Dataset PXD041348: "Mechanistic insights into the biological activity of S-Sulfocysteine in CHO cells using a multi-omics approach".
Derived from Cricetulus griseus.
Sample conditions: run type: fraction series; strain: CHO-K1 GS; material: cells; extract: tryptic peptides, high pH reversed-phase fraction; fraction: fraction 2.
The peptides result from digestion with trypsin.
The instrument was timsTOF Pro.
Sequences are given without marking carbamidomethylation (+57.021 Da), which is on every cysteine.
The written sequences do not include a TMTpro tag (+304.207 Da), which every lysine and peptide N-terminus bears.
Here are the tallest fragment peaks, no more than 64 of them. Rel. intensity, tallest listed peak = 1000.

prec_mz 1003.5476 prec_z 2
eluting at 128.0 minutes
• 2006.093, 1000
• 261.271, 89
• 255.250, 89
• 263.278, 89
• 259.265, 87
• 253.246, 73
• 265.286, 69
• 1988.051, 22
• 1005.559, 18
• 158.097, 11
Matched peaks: 2006.093 -> precursor
Peptide call: IVEQENVIQTMELR (60%) or anything else (40%)